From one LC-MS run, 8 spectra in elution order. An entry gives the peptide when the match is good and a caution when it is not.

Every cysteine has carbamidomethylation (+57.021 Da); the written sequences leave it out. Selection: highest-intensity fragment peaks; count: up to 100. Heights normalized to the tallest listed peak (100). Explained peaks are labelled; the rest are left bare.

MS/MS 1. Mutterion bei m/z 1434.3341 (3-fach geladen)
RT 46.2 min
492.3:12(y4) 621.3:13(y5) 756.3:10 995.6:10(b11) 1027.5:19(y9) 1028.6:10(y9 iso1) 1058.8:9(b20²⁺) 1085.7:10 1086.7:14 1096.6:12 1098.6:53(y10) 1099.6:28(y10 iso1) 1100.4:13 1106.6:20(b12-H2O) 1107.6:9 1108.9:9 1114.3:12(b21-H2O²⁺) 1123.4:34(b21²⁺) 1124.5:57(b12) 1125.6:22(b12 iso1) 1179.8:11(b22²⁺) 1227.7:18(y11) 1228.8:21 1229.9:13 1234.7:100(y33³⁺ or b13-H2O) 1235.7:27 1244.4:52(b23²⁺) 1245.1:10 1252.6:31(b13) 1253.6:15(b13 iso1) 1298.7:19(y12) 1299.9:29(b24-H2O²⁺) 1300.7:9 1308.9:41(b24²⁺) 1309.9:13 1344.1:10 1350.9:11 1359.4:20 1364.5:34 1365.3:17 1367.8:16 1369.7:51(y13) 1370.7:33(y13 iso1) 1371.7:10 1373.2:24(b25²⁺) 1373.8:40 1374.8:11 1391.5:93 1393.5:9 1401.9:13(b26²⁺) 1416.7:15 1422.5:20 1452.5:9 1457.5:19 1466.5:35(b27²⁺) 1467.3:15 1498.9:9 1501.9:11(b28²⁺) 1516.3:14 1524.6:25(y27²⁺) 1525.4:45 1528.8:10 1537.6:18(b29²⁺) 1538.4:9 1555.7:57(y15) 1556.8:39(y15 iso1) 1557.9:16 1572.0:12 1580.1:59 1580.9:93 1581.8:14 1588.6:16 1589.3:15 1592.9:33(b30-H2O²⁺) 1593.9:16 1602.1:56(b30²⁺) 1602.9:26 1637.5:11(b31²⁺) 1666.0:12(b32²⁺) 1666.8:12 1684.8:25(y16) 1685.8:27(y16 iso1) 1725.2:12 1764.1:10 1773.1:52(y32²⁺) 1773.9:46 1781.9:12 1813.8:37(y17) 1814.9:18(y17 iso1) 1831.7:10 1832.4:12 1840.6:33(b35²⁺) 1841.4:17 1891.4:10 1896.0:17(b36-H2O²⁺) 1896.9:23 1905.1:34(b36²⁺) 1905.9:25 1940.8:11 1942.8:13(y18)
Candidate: EAAGAAERPAAEQPPREQQQELEEEGEAAEAGYGEEAFVR via the M+1 peak
Confidence: 30%
Not ruled out: EAAGAAERPAAEQPPREQQQ(deam)ELEEEGEAAEAGYGEEAFVR (20%); EAAGAAERPAAEQPPREQ(deam)QQELEEEGEAAEAGYGEEAFVR (20%); EAAGAAERPAAEQPPREQQ(deam)QELEEEGEAAEAGYGEEAFVR (15%); something else (15%)
Deamidation and a 13C precursor both add about 1 Da.
Protein match: Copper-containing nitrite reductase (CHLRE_08g360550v5, A0A2K3DGH0) | Position in protein: 186-225 | Measured neutral mass: 4299.980 Da (M+1 peak)

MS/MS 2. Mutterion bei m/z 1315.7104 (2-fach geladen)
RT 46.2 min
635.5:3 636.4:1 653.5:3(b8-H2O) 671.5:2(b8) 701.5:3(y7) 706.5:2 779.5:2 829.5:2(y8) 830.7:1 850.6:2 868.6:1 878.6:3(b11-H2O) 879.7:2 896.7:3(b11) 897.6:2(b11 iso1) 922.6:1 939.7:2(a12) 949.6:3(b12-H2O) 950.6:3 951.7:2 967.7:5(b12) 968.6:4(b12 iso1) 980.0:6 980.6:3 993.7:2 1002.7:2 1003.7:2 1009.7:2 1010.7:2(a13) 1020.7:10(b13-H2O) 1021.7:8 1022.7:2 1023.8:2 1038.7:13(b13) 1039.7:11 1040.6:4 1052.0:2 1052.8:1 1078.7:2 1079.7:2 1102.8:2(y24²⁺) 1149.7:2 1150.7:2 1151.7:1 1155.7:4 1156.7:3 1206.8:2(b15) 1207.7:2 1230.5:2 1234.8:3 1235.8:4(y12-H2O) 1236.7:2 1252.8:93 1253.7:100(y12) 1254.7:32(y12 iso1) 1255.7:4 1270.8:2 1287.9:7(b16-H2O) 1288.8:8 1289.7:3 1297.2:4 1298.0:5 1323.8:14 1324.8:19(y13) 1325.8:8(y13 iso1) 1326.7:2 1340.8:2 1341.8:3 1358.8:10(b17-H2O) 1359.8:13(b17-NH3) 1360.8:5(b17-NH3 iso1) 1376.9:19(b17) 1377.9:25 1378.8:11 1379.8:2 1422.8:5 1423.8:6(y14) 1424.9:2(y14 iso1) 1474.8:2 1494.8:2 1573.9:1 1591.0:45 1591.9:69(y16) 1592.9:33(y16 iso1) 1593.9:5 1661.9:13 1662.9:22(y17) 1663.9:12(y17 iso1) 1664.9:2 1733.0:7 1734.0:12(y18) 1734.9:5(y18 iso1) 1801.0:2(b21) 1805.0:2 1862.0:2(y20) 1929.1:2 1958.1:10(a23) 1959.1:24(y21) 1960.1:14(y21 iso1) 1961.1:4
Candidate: VAAALTGSPGAAAPAVAPPTQ(deam)QGAALVDR via the M+1 peak
Confidence: 85%
Not ruled out: VAAALTGSPGAAAPAVAPPTQQ(deam)GAALVDR via the M+1 peak (5%)
PTMs: deamidation on Q21 | Elemental formula: C114H189N33O38 | Calculated monoisotopic mass: 2628.3871 Da | Matched intensity: 58% | Protein match: Uncharacterized protein (CHLRE_07g326100v5, A8IHS0) | Position in protein: 11-39 | Measured neutral mass: 2629.406 Da (M+1 peak) | Order taken from the database: V1-L5, T6-S8, G10-A11, P14-A15, P18-Q21, G23-R29

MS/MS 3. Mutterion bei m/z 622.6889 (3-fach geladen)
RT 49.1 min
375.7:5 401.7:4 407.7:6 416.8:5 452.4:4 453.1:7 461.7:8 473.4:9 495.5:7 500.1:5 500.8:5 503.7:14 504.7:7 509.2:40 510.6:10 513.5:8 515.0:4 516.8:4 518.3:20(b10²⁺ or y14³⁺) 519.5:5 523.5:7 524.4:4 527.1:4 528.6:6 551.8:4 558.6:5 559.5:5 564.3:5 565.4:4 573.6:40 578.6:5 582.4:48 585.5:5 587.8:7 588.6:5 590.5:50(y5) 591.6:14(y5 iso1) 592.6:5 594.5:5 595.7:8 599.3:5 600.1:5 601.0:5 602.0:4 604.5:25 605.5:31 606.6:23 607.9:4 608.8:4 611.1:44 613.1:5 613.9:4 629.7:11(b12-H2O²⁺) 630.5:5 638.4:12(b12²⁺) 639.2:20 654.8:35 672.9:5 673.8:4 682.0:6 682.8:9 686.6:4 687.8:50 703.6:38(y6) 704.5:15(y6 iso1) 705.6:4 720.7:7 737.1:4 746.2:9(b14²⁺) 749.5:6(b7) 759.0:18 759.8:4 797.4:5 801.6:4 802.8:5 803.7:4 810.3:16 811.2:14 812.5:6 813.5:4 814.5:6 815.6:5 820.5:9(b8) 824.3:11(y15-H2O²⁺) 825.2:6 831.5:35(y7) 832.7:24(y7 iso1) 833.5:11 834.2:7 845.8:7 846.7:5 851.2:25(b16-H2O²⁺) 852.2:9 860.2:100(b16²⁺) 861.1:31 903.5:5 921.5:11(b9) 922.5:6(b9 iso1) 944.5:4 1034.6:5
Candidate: TVLNHLAATLQLSQEVK via the M+1 peak
Confidence: 99%
PTMs: none | Elemental formula: C82H141N23O26 | Calculated monoisotopic mass: 1864.0418 Da | Matched intensity: 33% | Protein match: DEK-C domain-containing protein (CHLRE_07g325722v5, A0A2K3DJD3) | Position in protein: 28-44 | Measured neutral mass: 1865.045 Da (M+1 peak) | Order taken from the database: T1-A7, S13-Q14, E15-V16

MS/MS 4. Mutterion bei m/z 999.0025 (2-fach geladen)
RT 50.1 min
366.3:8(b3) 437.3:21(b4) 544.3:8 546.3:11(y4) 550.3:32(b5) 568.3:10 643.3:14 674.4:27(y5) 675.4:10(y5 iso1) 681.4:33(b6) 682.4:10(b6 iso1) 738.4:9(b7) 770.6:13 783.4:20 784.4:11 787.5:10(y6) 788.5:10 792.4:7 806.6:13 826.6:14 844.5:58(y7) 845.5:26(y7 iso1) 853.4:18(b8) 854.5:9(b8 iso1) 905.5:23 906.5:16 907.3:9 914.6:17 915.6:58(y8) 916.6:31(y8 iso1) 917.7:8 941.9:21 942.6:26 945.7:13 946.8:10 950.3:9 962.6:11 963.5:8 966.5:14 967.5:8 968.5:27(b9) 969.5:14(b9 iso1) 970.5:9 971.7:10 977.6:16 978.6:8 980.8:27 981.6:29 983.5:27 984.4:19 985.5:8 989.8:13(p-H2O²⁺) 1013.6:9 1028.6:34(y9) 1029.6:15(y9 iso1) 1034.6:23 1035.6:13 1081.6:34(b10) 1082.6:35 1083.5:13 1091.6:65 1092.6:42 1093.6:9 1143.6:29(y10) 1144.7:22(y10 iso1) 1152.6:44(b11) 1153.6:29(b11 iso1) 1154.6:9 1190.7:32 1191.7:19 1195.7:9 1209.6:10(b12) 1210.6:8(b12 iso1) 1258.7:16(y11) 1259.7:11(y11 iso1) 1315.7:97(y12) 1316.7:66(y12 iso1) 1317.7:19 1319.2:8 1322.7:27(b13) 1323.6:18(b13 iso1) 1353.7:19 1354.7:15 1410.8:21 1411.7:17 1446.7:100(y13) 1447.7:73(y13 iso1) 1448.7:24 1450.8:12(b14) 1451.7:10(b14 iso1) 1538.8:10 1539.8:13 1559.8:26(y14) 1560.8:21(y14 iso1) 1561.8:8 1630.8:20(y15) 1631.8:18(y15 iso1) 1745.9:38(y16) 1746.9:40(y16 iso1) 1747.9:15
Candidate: IHDAIMGDDIAGLQEELR via the M+1 peak
Confidence: 90%
PTMs: none | Elemental formula: C84H138N24O30S | Calculated monoisotopic mass: 1994.9731 Da | Matched intensity: 58% | Protein match: Uncharacterized protein (CHLRE_10g447300v5, A8HZC5) | Position in protein: 140-157 | Measured neutral mass: 1995.990 Da (M+1 peak) | Order taken from the database: I1-H2, E15-R18

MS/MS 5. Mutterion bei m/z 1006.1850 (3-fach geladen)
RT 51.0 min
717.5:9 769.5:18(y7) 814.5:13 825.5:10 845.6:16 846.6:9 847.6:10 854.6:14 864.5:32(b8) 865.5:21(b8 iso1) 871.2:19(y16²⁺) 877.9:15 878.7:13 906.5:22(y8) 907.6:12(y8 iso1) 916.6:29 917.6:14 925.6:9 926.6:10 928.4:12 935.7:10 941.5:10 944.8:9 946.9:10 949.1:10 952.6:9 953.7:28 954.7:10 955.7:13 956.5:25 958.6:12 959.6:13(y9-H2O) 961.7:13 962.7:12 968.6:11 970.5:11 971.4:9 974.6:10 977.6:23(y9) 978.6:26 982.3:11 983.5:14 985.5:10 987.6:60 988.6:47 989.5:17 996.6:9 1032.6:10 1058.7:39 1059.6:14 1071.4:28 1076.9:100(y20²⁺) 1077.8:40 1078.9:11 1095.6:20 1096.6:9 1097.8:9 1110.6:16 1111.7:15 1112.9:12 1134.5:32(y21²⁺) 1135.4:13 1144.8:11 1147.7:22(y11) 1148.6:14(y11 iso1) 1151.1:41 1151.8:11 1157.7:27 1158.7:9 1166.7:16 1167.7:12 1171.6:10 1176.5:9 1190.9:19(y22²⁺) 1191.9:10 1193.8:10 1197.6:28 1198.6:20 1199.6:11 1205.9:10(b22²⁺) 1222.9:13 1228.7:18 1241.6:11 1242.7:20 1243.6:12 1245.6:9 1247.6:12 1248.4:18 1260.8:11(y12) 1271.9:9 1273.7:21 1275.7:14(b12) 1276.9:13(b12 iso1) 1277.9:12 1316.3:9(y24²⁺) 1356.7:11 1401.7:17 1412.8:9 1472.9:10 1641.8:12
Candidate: LASLHNLDPSLNPYGYIAVAHYSTGVSR via the M+1 peak
Confidence: 98%
PTMs: none | Elemental formula: C136H207N37O41 | Calculated monoisotopic mass: 3014.5250 Da | Matched intensity: 24% | Protein match: Flagellar associated protein (CHLRE_05g245701v5, A0A2K3DS96) | Position in protein: 66-93 | Measured neutral mass: 3015.533 Da (M+1 peak) | Order taken from the database: L1-L4, H5-N6, P9-N12, P13-Y16, A18-V19, S23-R28

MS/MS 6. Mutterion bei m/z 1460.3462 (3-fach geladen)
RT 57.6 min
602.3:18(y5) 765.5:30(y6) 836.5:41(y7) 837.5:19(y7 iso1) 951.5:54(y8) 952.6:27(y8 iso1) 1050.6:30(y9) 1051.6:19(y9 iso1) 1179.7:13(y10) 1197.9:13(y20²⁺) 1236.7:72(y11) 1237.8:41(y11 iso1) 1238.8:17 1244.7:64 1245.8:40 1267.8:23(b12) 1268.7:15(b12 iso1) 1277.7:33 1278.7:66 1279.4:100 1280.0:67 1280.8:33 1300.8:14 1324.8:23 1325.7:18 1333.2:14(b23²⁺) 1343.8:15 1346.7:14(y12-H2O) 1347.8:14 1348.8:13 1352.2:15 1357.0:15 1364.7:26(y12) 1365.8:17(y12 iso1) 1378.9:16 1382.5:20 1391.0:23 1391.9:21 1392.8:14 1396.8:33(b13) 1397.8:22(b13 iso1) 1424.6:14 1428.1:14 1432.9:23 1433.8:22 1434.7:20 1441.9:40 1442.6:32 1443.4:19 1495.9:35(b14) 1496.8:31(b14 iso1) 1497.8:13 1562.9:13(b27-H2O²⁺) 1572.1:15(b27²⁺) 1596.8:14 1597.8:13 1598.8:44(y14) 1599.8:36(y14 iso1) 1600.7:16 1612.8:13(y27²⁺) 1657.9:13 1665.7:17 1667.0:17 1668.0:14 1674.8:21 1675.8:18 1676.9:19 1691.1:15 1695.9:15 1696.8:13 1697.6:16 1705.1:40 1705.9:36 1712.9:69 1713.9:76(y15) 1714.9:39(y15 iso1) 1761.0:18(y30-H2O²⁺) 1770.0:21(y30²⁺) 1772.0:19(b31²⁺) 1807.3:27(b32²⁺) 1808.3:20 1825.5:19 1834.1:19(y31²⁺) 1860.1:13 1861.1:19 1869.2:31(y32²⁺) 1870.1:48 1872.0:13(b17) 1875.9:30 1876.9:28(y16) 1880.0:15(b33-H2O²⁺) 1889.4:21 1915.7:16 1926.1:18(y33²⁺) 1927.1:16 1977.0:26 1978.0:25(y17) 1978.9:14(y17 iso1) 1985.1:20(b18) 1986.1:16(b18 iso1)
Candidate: EVADIIAQEGKLEVTCDLCQQTYN(deam)FSQGEVDAYLDAQR via the M+1 peak
Confidence: 60%
Not ruled out: EVADIIAQEGKLEVTCDLCQ(deam)QTYNFSQGEVDAYLDAQR via the M+1 peak (15%); EVADIIAQEGKLEVTCDLCQQ(deam)TYNFSQGEVDAYLDAQR via the M+1 peak (10%); something else (15%)
Measured neutral mass: 4378.017 Da (M+1 peak)

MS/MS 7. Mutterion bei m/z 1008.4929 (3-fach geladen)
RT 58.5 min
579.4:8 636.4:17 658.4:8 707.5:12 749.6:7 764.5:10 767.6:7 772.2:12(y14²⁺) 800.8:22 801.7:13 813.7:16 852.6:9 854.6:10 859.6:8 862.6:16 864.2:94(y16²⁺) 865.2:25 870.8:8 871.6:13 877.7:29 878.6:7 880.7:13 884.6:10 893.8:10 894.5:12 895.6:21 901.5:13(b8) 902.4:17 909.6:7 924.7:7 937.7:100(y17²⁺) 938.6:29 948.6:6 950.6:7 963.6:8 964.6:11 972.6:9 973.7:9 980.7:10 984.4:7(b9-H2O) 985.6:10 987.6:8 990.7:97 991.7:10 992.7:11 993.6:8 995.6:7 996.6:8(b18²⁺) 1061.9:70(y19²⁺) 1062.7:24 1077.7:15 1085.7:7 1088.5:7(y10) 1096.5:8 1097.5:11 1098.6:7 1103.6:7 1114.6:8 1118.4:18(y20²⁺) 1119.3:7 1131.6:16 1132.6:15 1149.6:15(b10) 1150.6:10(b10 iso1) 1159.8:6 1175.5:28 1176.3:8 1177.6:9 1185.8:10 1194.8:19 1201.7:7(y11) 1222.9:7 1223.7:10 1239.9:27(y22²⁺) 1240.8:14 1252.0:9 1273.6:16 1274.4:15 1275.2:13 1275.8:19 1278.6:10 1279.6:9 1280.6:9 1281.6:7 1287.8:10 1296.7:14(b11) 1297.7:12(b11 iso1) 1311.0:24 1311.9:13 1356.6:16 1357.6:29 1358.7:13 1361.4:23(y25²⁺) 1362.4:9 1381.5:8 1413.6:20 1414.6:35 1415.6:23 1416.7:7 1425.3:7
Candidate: DWTAAENLTFFPSPEDLGETGLDQLKK via the M+1 peak
Confidence: 95%
PTMs: none | Elemental formula: C136H204N32O46 | Calculated monoisotopic mass: 3021.4607 Da | Matched intensity: 28% | Protein match: Uncharacterized protein (CHLRE_03g146167v5, A8J2X8) | Position in protein: 182-208 | Measured neutral mass: 3022.457 Da (M+1 peak) | Order taken from the database: D1-W2, T3-A5, E6-N7, T9-F10, P12-S13, P14-D16, E19-K27

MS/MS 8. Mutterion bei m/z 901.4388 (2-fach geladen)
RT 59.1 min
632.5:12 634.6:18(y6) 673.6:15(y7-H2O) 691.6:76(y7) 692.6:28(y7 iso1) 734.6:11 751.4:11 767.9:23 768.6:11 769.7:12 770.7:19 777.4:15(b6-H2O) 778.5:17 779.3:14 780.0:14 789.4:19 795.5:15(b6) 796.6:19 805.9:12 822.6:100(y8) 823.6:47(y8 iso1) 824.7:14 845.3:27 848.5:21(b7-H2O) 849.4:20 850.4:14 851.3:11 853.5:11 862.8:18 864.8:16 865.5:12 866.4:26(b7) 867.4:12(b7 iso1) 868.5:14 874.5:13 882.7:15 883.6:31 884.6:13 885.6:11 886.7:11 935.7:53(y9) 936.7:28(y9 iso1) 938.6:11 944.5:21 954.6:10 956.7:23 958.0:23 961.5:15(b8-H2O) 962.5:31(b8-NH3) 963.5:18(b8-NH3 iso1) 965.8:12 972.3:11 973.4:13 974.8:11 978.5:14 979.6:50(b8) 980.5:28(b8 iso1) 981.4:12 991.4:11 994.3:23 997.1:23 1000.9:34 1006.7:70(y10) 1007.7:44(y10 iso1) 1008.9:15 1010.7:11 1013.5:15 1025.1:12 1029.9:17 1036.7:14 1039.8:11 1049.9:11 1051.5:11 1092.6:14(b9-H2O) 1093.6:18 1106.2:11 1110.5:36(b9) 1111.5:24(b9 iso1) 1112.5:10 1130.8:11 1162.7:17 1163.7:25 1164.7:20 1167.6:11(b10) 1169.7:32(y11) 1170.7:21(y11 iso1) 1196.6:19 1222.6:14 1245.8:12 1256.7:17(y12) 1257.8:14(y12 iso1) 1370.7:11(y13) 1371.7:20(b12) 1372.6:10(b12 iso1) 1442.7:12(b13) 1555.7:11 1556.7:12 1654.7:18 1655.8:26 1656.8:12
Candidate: DEWNSYAIMGGFALVK via the M+1 peak
Confidence: 99%
PTMs: none | Elemental formula: C83H121N19O24S | Calculated monoisotopic mass: 1799.8553 Da | Matched intensity: 47% | Protein match: ATP synthase epsilon chain, chloroplastic (atpE, P07891) | Position in protein: 61-76 | Measured neutral mass: 1800.863 Da (M+1 peak) | Order taken from the database: D1-W3, G11-F12, L14-K16

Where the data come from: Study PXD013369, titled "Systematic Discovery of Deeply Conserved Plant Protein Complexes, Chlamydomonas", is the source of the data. Sample from Chlamydomonas reinhardtii. The sample: run type: fraction series; material: whole cells; fraction: 50. Digestion: trypsin. MS2 fragmentation method: CID. Fragment m/z values are accurate only to about 0.5.